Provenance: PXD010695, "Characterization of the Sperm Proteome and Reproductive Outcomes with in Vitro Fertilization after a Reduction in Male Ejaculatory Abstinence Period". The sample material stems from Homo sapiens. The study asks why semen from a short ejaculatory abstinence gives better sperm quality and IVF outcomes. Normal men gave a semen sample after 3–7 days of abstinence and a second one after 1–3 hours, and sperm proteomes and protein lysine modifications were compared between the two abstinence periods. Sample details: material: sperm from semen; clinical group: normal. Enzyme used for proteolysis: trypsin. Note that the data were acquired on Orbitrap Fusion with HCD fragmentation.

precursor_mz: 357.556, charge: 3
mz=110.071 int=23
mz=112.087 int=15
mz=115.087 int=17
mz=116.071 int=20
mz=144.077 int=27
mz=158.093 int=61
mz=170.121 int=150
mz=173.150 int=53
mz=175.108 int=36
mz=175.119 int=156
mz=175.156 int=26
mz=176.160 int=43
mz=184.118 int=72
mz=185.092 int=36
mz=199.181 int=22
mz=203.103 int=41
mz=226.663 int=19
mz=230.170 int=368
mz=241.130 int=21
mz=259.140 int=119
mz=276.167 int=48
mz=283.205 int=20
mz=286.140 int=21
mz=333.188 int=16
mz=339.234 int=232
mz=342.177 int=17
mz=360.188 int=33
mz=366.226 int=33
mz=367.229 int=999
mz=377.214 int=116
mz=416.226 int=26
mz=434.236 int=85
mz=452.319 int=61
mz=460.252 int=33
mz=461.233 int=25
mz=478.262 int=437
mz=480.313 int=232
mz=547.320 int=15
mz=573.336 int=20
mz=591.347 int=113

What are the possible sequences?
  [TMT6plex]-HIITTTR, very high, 99%

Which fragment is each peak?
110.071	H immonium
112.087	R-17 immonium
158.093	y1-17
175.108	internal-TT-28
175.119	y1
184.118	b1(2+)
185.092	internal-TT-18
203.103	internal-TT
230.170	tag ion
259.140	y2-17
276.167	y2
339.234	a1
360.188	y3-17
367.229	b1
377.214	y3
452.319	a2
460.252	y4-18
461.233	y4-17
478.262	y4
480.313	b2
573.336	y5-18
591.347	y5

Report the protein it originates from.
3'(2'),5'-bisphosphate nucleotidase 1 (BPNT1, O95861), residues 190 to 196.

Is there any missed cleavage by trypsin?
Missed cleavages: none.